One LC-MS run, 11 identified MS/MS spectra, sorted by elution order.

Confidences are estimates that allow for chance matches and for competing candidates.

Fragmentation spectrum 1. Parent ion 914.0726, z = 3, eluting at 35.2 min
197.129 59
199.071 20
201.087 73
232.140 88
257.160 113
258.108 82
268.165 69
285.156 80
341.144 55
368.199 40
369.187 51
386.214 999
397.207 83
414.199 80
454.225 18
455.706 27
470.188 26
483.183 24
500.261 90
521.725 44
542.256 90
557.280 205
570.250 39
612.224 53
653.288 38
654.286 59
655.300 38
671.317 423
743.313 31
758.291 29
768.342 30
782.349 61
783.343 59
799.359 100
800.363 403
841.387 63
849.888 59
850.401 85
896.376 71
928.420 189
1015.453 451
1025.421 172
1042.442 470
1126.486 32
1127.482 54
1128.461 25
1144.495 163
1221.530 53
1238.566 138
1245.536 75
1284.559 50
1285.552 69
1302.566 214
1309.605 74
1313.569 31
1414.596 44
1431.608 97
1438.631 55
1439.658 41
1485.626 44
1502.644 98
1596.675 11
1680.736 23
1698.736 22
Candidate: AGGVEQEQNEPVAEGTESQENGNPGGR (prob. 0.99)
PTMs: none | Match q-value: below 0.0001 | Neutral mass: 2739.196 Da | Order not fixed by the main ion series: A1-V4, E7-Q8, N9-E10, P11-V12, P24-G25, G26-R27
Annotated peaks:
ion	m/z
internal-PV	197.129
internal-AE	201.087
y2	232.140
a4	257.160
internal-EQ	258.108
internal-PVA	268.165
b4	285.156
internal-NEP	341.144
y4-NH3	369.187
y4	386.214
internal-EPVA	397.207
b5	414.199
y9-H2O 2+	455.706
y5	500.261
b6	542.256
y6	557.280
b7-H2O	653.288
y7	671.317
y15-NH3 2+	743.313
y8-H2O	782.349
y8-NH3	783.343
b8	799.359
y8	800.363
y17 2+	849.888
b9-NH3	896.376
y9	928.420
y10	1015.453
b10-NH3	1025.421
b10	1042.442
y11-H2O	1126.486
y11-NH3	1127.482
y11	1144.495
b12-NH3	1221.530
b12	1238.566
y12	1245.536
y13-H2O	1284.559
y13-NH3	1285.552
y13	1302.566
b13	1309.605
y14-NH3	1414.596
y14	1431.608
b14	1438.631
y15-NH3	1485.626
y15	1502.644
y17-H2O	1680.736

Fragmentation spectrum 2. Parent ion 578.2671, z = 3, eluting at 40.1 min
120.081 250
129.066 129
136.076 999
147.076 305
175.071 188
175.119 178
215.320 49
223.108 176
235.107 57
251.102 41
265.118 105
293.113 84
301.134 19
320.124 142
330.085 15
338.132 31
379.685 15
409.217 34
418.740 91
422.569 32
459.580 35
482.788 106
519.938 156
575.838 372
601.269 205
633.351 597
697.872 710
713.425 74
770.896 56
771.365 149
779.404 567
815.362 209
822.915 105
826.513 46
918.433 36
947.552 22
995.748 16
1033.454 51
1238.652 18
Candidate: NRTNDVDFSSSTFSR (prob. 0.90)
PTMs: none | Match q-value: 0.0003 | Neutral mass: 1731.779 Da | Order not fixed by the main ion series: N1-D5, S9-T12, F13-S14
Annotated peaks:
ion	m/z
immonium F	120.081
y1	175.119
b4-NH3 2+	235.107
b5 2+	301.134
y3	409.217
b5	601.269
y7	771.365
b7	815.362
y8	918.433
y9	1033.454

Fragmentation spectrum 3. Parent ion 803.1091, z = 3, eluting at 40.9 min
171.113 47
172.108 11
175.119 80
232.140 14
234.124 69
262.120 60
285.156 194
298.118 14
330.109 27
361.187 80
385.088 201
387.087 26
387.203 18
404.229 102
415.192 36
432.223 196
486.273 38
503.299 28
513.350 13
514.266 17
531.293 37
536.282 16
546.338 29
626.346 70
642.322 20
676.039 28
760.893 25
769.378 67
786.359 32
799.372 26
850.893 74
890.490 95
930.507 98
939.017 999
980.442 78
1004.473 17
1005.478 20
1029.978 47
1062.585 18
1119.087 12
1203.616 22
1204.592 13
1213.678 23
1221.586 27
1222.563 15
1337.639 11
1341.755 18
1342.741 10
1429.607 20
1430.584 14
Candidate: AVNFVPPGANVQHQGQHLRPLK (prob. 0.90)
PTMs: none | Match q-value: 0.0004 | Neutral mass: 2406.305 Da | Order not fixed by the main ion series: A1-V2, P7-V11, Q12-L18, R19-K22
Annotated peaks:
ion	m/z
b2	171.113
internal-NF-CO	234.124
internal-NF	262.120
b3	285.156
internal-VNF	361.187
a4	404.229
b4	432.223
a5	503.299
y4	513.350
b5-NH3	514.266
b5	531.293
internal-PPGANV	536.282
y16 2+	890.490
y17-NH3 2+	930.507
y17 2+	939.017
y11	1341.755

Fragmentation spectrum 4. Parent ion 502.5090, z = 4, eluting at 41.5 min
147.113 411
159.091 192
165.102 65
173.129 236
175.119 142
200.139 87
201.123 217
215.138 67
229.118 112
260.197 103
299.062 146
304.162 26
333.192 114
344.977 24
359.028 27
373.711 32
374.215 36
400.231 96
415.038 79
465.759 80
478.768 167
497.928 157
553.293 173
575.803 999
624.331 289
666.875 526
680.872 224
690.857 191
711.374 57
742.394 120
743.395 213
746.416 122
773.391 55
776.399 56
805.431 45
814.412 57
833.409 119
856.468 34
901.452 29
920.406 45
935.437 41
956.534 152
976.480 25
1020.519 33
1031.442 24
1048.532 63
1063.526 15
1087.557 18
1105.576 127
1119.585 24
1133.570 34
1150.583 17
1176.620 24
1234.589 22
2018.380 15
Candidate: VELDEYRENISQVKER (prob. 0.90)
PTMs: none | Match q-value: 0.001 | Neutral mass: 2006.007 Da | Order not fixed by the main ion series: V1-E2, D4-E5, Y6-I10, S11-K14
Annotated peaks:
ion	m/z
y1	175.119
a2	201.123
b2	229.118
y2	304.162
y6 2+	373.711
y11 2+	711.374
y6	746.416
y13 2+	833.409

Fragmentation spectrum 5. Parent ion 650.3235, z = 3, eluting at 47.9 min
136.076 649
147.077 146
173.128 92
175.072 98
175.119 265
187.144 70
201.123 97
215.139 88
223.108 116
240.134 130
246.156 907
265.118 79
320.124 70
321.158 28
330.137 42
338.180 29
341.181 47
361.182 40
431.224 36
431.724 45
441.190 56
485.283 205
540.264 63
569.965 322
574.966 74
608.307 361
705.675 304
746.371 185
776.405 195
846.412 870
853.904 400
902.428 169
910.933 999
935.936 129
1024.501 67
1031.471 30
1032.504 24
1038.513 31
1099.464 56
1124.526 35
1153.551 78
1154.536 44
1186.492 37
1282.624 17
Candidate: KEAENPREVLDQVCYR (prob. 0.99)
PTMs: none | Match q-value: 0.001 | Neutral mass: 1947.949 Da | Order not fixed by the main ion series: A3-E4, N5-R7, E8-Q12
Annotated peaks:
ion	m/z
immonium Y	136.076
y1	175.119
b2-H2O	240.134
y2-NH3	321.158
y2	338.180
y3	441.190
y4	540.264
y12 2+	746.371
y14 2+	846.412
y15-NH3 2+	902.428
y15 2+	910.933
y9	1124.526

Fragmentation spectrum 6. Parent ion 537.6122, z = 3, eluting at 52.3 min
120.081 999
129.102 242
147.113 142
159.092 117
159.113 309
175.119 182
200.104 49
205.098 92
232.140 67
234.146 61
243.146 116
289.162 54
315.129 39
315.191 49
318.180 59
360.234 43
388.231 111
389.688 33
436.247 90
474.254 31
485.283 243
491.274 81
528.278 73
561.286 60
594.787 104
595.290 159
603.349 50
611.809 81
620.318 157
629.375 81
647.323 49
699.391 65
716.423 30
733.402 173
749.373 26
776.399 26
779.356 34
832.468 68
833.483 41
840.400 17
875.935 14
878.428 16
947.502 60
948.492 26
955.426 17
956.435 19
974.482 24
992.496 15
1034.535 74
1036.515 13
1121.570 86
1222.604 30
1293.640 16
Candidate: LGFATSSDVIEMKGR (prob. 0.99)
PTMs: none | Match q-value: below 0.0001 | Neutral mass: 1609.815 Da | Order not fixed by the main ion series: G2-F3
Annotated peaks:
ion	m/z
immonium F	120.081
y1	175.119
internal-GF	205.098
y2	232.140
b3	318.180
y3	360.234
y8 2+	474.254
y4	491.274
y10 2+	561.286
y11 2+	611.809
y5	620.318
y12 2+	647.323
y6	733.402
y14 2+	749.373
b8	779.356
y7	832.468
b9	878.428
y8	947.502
y9	1034.535
y10	1121.570
y11	1222.604
y12	1293.640

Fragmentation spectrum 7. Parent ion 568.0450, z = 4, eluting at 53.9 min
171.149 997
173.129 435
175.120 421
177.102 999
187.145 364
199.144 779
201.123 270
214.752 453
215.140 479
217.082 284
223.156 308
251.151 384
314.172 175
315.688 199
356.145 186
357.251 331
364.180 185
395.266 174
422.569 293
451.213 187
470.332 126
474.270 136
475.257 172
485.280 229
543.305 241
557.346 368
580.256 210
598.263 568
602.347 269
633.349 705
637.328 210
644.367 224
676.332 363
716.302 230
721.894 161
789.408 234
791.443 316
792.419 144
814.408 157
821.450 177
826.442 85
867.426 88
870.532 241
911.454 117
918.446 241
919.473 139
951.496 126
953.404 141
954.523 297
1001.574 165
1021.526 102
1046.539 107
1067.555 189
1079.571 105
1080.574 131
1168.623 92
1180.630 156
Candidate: HIMSEPEEITTMSGQKLPLK (prob. 0.90)
PTMs: none | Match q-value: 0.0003 | Neutral mass: 2268.151 Da | Order not fixed by the main ion series: H1-I2, M3-E5, P6-E8, S13-K16, P18-K20
Annotated peaks:
ion	m/z
a2	223.156
b2	251.151
internal-EPE	356.145
y3	357.251
b3-H2O	364.180
b4-H2O	451.213
y4	470.332
y10-NH3 2+	543.305
b5-H2O	580.256
b5	598.263
y11 2+	602.347
y8	870.532
b8	953.404
y9	1001.574
Looks chimeric with: LAEALYIADR, charge 2, m/z 567.81; its peaks: y1 175.120, b3 314.172, y4 474.270, y5 637.328, y7 821.450, y9 1021.526

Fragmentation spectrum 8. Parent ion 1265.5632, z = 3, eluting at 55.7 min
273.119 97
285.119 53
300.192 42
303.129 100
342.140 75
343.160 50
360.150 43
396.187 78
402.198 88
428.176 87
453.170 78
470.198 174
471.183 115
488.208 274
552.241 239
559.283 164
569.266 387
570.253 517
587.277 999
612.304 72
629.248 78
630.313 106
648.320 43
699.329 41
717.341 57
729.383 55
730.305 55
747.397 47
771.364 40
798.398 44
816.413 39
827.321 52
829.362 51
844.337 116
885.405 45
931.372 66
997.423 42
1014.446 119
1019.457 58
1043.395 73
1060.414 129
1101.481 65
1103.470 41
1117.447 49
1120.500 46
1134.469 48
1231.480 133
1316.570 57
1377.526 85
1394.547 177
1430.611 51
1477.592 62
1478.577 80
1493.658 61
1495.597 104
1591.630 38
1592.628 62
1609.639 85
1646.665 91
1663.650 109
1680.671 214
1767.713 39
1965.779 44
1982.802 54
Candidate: ANSSQVPSNESNTNSEGNYTNASTNSTSVTSSTATVVS (prob. 0.90)
PTMs: none | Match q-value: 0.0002 | Neutral mass: 3793.668 Da | Order not fixed by the main ion series: A1-S3, P7-S8, N12-T13, S15-S38
Annotated peaks:
ion	m/z
b3	273.119
internal-SSQ-H2O	285.119
internal-TVV	300.192
internal-SSQ	303.129
b4-H2O	342.140
b4	360.150
internal-SSQV	402.198
internal-PSNE	428.176
b5-H2O	470.198
b5-NH3	471.183
b5	488.208
a6	559.283
b6-H2O	569.266
b6-NH3	570.253
b6	587.277
internal-PSNESN	629.248
b8	771.364
b9	885.405
b10-NH3	997.423
b10	1014.446
b11	1101.481
b13	1316.570
b14	1430.611

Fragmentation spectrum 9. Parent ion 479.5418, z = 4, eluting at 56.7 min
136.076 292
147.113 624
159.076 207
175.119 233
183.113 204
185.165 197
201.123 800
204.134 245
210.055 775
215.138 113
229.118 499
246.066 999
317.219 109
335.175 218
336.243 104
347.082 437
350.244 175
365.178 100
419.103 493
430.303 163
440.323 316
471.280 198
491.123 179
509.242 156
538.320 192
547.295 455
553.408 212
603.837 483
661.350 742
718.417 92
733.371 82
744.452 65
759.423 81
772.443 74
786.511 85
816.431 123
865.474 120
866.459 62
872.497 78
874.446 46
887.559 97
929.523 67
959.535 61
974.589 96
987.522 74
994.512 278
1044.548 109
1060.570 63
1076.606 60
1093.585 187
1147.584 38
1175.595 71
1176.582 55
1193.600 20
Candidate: KVVLLTGETSTDLKLLGK (prob. 0.99)
PTMs: none | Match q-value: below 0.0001 | Neutral mass: 1914.138 Da | Order not fixed by the main ion series: K1-L4, T6-E8, L13-K14
Annotated peaks:
ion	m/z
y1	147.113
y2	204.134
y3	317.219
y6 2+	336.243
y4	430.303
b4	440.323
y10 2+	538.320
b5	553.408
y7	786.511
y8	887.559
y9	974.589

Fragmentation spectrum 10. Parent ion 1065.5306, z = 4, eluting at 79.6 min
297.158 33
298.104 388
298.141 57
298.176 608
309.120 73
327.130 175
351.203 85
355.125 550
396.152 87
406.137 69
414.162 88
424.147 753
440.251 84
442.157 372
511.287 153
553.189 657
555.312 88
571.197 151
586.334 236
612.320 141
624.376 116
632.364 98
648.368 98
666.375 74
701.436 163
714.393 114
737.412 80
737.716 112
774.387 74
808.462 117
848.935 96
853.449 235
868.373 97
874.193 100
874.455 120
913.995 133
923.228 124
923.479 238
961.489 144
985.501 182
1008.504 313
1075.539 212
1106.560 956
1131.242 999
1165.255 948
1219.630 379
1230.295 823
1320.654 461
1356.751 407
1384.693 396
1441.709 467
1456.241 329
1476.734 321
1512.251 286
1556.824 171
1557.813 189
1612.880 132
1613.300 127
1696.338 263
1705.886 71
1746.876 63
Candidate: (-17.03)-QDAGSEPVTPASLAALQSDVQPVGHDYVEEVRNDEGKVIR (prob. 0.90)
PTMs: cyclisation to pyroglutamate on the N-terminus | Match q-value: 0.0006 | Neutral mass: 4258.093 Da | Order not fixed by the main ion series: Q1-A3, P7-V8, P10-L13, A15-L16, S18-D19, V20-Q21, P22-D26, Y27-D34, E35-R40
Annotated peaks:
ion	m/z
b3	298.104
internal-PVT	298.176
a4	327.130
b4	355.125
a5	414.162
b5-H2O	424.147
internal-PASLA	440.251
b5	442.157
internal-PASLAA	511.287
b6-H2O	553.189
b6	571.197
y6	701.436
y19 3+	737.716
y14 2+	853.449
b9	868.373
y27 3+	1008.504
y31 3+	1131.242
y21 2+	1219.630
y34 3+	1230.295
y23 2+	1320.654
y24 2+	1384.693
y26 2+	1476.734
y27 2+	1512.251
y31 2+	1696.338
y14	1705.886
y32 2+	1746.876

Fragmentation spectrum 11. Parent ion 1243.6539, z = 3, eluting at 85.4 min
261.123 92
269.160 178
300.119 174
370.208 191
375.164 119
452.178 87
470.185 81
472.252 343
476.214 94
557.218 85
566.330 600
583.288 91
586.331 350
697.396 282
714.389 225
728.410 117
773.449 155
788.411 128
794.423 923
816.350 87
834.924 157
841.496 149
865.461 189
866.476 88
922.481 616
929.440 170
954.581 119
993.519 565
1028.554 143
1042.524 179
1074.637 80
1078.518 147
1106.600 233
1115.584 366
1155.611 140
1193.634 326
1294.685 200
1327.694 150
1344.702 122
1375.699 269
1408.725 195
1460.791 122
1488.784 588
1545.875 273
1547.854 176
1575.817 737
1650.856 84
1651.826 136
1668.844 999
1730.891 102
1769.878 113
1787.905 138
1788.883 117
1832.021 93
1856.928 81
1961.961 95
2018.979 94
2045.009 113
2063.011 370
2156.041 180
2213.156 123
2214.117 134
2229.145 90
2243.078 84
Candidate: (+42.01)-MEEKQQIILANQDGGTVTGGAPTFFVILKQPGNGK (prob. 0.90)
PTMs: acetylation on the N-terminus | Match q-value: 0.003 | Neutral mass: 3727.940 Da | Order not fixed by the main ion series: M1-Q6, A10-V17, T18-A21, P22-V26, K29-Q30, P31-K35
Annotated peaks:
ion	m/z
y5	472.252
y6-NH3	583.288
y7	728.410
y14 2+	773.449
b6	816.350
y8	841.496
b7	929.440
y9	954.581
b8	1042.524
b9	1155.611
y14	1545.875
b31-H2O 2+	1668.844
y18	1832.021
Looks chimeric with: LQGELRPSFSPYLSPDSSTPYNTSLAGAPMPVTHL, charge 3, m/z 1244.28; its peaks: y2 269.160, y3 370.208, y5 566.330, b6 697.396, y7 794.423, y8 865.461, y9 922.481, y10 993.519, b9 1028.554, y11 1106.600, b10 1115.584, y12 1193.634, y13 1294.685, b12 1375.699, y14 1408.725, b13 1488.784, b14 1575.817, b16 1787.905, y18 1856.928, b18 1961.961, b19 2063.011, y21 2156.041, y22 2243.078

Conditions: Sampled organism(s): Mus musculus. Sample conditions: material: nuclear extract; extract: GFP-trap immunoprecipitate. The enzyme used for digestion was trypsin. Spectra were recorded on Q Exactive HF-X using HCD fragmentation.